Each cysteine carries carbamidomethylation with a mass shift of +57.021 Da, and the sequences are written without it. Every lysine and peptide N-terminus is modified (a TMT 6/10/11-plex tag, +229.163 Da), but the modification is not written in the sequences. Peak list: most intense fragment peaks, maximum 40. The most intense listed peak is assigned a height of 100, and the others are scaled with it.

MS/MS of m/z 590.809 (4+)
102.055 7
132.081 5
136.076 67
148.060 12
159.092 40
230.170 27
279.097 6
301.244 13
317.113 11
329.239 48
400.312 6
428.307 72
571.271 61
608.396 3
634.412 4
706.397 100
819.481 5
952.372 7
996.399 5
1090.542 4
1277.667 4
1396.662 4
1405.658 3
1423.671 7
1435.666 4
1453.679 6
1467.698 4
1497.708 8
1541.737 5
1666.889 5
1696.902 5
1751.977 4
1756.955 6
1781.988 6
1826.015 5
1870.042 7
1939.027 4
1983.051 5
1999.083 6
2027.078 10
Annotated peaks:
102.06,immonium E
136.08,immonium Y
148.06,y1
159.09,immonium W
230.17,whole tag
279.10,internal-YD
301.24,a1
329.24,b1
400.31,a2
428.31,b2
706.40,b4
819.48,b5
996.40,y8
1423.67,y10-NH3
1541.74,y11
1999.08,a14
2027.08,b14
Putative peptide: VVYDITSKPPSTIEWE with a calcium ion in place of two protons (+37.947 Da); the site is not settled
Confidence in the match: 0.40
Other candidates: none

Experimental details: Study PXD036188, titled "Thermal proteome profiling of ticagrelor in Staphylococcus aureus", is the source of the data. Species of origin: Staphylococcus aureus. Sample conditions: tmt mix: ticagrelor doses and temperatures (2D thermal proteome profiling). Digested with trypsin. Note that the instrument was Q Exactive.